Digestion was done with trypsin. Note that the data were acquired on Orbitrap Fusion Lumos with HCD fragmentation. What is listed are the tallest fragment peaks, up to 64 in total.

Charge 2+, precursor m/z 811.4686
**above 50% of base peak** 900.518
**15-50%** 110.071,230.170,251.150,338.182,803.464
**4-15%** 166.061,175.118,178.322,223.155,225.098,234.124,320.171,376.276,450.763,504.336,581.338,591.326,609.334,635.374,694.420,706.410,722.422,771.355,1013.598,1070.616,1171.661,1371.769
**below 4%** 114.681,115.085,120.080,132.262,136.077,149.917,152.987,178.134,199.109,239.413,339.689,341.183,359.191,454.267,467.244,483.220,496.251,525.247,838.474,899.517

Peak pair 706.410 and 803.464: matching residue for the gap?
Here the gap is 97.054, a match for proline (P) with its residue mass of 97.053.

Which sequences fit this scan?
IHSITGLPPAMQK(tmt), almost certain, 99%

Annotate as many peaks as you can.
900.518 (y6+), 251.150 (b2+), 230.170 (tag ion), 110.071 (imm H), 338.182 (b3+), 803.464 (y5+), 609.334 (b6+), 223.155 (a2+), 320.171 (b3-H2O+), 376.276 (y1+), 591.326 (b6-H2O+), 450.763 (y6++), 635.374 (y3+), 1070.616 (y8+), 1171.661 (y9+), 706.410 (y4+), 225.098 (int. HS), 504.336 (y2+), 1013.598 (y7+), 722.422 (b7+), 694.420 (a7+), 581.338 (a6+), 359.191 (int. SITG), 525.247 (int. PPAMQ)

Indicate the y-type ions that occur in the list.
y1, y2, y3, y4, y5, y6, y7, y8 and y9.

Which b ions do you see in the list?
b2, b3, b6 and b7.